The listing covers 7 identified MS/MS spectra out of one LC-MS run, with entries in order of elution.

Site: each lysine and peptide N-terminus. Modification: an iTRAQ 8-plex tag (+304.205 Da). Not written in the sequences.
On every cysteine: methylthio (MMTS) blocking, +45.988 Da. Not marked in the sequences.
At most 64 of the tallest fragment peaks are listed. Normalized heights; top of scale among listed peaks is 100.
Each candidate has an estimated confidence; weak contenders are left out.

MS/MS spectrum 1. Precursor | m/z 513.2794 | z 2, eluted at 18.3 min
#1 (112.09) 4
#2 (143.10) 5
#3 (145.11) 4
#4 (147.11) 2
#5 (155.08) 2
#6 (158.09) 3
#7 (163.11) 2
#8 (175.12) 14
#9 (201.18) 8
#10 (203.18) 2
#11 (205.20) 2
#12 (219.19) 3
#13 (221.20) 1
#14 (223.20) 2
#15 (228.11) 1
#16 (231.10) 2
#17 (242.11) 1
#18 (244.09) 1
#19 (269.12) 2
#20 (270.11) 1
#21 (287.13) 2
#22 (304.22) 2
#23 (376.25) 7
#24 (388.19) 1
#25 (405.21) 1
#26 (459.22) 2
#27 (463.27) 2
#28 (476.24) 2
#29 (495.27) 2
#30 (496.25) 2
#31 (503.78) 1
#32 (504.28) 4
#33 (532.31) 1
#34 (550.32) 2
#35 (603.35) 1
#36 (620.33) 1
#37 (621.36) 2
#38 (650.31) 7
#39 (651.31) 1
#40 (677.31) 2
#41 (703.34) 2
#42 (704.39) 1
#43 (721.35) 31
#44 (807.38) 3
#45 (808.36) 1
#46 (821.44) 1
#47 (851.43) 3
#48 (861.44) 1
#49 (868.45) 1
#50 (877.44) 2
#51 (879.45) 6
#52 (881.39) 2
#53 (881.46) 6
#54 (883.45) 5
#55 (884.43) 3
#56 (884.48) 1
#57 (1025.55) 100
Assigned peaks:
175.12	y(1) +R
405.21	y(3) +TE
476.24	y(4) +A
650.31	y(6) +SS
376.25	b(1) +A
550.32	b(3) +SS
621.36	b(4) +A
851.43	b(6) +TE
158.09	y(1)-NH3
287.13	y(2)-NH3
459.22	y(4)-NH3
532.31	b(3)-H2O
603.35	b(4)-H2O
704.39	b(5)-H2O
504.28	p-H2O++
1025.55	p
112.09	immonium R-NH3
Best match: ASSATER (confidence 0.85)

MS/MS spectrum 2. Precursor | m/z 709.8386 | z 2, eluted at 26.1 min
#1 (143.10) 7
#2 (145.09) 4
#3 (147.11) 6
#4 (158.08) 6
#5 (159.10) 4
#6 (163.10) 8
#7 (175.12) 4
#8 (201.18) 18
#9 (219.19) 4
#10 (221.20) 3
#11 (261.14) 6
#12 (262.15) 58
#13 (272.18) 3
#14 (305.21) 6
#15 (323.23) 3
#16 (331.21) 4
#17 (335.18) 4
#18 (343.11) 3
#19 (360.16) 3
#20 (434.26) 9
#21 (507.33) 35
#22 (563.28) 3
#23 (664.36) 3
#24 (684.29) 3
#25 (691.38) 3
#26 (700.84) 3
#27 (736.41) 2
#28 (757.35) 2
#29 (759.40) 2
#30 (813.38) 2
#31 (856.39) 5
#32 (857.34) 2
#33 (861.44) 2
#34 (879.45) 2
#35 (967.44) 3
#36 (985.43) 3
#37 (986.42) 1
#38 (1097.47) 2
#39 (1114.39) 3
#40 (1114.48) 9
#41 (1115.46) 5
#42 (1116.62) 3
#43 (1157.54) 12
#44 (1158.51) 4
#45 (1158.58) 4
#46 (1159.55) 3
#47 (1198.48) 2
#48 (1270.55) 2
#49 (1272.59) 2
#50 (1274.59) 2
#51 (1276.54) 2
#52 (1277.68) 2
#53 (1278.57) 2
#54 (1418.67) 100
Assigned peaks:
175.12	y(1) +R
262.15	y(2) +S
684.29	y(6)
856.39	y(8) +TA
985.43	y(9) +E
434.26	b(1) +E
664.36	b(3) +ET
879.45	b(6) +AGS
1157.54	b(8) +YD
967.44	y(9)-H2O
861.44	b(6)-H2O
700.84	p-H2O++
Best match: EETAGSYDSR (confidence 0.99)

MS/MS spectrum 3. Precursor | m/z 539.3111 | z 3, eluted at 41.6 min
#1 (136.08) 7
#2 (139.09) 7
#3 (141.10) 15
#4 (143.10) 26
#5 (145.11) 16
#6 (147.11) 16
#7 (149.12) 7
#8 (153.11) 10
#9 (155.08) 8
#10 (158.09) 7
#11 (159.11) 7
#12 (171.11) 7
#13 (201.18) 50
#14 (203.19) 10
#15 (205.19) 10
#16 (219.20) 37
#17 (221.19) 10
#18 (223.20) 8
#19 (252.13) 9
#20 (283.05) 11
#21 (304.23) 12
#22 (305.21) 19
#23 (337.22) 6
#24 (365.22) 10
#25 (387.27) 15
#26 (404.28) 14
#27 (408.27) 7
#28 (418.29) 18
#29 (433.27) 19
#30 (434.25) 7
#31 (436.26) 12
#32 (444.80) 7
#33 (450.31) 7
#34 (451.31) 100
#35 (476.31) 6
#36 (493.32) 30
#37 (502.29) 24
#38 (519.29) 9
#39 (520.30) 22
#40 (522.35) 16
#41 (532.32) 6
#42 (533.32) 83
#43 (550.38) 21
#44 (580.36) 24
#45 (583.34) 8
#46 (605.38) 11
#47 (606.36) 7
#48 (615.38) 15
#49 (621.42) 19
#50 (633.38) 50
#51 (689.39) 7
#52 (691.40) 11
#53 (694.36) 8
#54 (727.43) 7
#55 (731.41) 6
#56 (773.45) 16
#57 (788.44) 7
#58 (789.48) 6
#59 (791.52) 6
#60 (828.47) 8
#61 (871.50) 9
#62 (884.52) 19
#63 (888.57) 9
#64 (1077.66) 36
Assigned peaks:
451.31	y(1) +K
580.36	y(2) +E
727.43	y(3) +F
828.47	y(4) +T
418.29	b(1) +L
533.32	b(2) +D
788.44	b(5) +PTG
Best match: LDPTGTFEK (confidence 0.99)

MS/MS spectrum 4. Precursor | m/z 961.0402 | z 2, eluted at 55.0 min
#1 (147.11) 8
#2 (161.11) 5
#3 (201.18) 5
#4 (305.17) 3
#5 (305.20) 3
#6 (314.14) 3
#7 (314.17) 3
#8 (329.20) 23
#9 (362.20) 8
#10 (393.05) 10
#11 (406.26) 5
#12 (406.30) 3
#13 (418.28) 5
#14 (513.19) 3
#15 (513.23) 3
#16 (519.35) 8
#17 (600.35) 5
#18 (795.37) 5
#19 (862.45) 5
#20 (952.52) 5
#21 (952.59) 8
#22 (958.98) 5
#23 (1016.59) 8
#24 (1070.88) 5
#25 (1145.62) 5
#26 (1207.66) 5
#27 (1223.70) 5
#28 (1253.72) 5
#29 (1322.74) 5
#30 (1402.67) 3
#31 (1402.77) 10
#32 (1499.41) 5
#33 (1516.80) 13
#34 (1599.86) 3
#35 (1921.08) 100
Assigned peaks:
329.20	y(3) +PGR
600.35	y(6) +TAV
1145.62	y(11)
406.26	b(1) +T
519.35	b(2) +L
952.52	p-NH3++
1921.08	p
Best match: TLSGLEVSMVTAVPGR (confidence 0.90)

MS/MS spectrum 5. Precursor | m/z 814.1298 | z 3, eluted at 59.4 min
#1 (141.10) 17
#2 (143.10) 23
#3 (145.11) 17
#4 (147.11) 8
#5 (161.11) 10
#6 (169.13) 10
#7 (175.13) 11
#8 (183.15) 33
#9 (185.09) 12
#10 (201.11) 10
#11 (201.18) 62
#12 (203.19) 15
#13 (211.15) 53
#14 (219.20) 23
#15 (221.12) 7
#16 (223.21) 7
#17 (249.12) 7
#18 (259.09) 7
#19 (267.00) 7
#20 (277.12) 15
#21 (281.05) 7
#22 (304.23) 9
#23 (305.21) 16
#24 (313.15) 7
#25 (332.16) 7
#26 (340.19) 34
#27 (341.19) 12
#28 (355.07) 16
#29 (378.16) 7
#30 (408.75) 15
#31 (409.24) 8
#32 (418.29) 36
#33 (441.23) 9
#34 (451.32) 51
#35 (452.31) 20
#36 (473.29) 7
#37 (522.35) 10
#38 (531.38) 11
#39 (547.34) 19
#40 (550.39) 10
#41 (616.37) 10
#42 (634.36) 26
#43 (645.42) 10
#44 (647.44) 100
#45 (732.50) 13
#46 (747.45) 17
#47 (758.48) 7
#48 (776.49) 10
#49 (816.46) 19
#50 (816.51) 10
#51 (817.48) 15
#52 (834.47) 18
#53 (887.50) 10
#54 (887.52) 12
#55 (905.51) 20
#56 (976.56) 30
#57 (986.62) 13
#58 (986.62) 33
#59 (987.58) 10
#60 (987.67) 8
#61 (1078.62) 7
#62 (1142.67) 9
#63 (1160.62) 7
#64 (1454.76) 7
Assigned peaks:
451.32	y(1) +K
550.39	y(2) +V
647.44	y(3) +P
776.49	y(4) +E
986.62	y(6) +PL
418.29	b(1) +L
547.34	b(2) +E
634.36	b(3) +S
747.45	b(4) +L
834.47	b(5) +S
905.51	b(6) +A
976.56	b(7) +A
1454.76	b(11)
758.48	y(4)-H2O
616.37	b(3)-H2O
887.52	b(6)-H2O
378.16	int(TFE)
305.21	intact tag
Best match: LESLSAATTFEPLEPVK (confidence 0.99)

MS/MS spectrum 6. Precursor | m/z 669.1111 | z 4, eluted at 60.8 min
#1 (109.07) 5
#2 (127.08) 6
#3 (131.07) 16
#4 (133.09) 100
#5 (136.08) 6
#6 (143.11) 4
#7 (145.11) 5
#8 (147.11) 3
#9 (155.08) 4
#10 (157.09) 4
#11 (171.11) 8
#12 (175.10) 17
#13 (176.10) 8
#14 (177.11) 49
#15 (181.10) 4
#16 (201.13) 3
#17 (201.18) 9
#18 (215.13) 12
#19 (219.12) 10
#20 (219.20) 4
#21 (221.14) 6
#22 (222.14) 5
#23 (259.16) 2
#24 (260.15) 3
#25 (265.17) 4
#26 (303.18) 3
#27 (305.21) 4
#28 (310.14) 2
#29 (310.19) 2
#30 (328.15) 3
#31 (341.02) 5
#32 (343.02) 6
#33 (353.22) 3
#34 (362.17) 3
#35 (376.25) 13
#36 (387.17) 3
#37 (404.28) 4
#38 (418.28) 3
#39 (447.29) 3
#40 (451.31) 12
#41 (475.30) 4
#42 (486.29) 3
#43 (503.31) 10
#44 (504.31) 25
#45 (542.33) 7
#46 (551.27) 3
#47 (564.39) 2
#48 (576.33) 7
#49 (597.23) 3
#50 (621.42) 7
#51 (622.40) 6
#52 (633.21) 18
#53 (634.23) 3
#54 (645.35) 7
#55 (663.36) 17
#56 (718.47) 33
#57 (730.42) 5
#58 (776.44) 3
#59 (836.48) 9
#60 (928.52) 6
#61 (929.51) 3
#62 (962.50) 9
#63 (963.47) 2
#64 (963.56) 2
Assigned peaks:
451.31	y(1) +K
621.42	y(3) +GL
718.47	y(4) +P
376.25	b(1) +A
447.29	b(2) +A
576.33	b(3) +E
663.36	b(4) +S
776.44	b(5) +L
962.50	b(7) +AD
645.35	b(4)-H2O
328.15	int(PTE)
136.08	immonium Y
305.21	intact tag
Best match: AAESLADPTEYENLFPGLK (confidence 0.99)

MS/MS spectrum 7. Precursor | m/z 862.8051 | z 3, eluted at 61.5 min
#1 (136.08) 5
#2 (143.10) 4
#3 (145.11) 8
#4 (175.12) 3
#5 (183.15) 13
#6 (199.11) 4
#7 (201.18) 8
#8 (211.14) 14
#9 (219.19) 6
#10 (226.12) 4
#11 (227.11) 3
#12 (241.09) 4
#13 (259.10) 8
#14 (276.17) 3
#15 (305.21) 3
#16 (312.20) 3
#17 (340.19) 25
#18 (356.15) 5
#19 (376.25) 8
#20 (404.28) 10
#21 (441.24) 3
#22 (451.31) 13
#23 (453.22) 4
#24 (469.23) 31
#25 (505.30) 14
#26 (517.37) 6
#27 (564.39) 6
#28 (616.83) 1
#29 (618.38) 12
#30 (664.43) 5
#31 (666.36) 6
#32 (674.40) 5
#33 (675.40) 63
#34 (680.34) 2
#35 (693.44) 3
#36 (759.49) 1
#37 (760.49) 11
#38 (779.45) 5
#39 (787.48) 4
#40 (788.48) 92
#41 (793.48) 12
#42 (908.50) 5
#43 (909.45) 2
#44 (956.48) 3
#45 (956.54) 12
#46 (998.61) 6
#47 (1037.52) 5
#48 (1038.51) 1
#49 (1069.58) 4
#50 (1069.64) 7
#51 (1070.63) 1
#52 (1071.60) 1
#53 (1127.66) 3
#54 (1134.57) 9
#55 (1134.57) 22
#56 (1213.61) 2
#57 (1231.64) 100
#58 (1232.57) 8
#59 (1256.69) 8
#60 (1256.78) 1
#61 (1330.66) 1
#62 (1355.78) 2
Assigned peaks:
175.12	y(1) +R
276.17	y(2) +T
666.36	y(5) +NYL
779.45	y(6) +I
908.50	y(7) +E
1037.52	y(8) +E
1134.57	y(9) +P
1231.64	y(10) +P
376.25	b(1) +A
505.30	b(2) +E
618.38	b(3) +L
675.40	b(4) +G
788.48	b(5) +I
998.61	b(7) +PL
1127.66	b(8) +E
1256.69	b(9) +E
1355.78	b(10) +V
1213.61	y(10)-H2O
760.49	a(5)
183.15	int(IP-CO)
211.14	int(IP)
340.19	int(PLE)
356.15	int(PEE)
469.23	int(PLEE)
136.08	immonium Y
Best match: AELGIPLEEVPPEEINYLTR (confidence 0.99)

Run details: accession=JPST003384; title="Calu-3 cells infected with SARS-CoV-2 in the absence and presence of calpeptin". This one is from Homo sapiens. Cell lysate proteins digested and fractionated (apparently cation exchange, CEX fractions); 85 min LC gradient on a TripleTOF 5600. Experimental condition: strain: Calu-3; material: cells. Proteolytic enzyme: trypsin. The instrument used was TripleTOF 5600.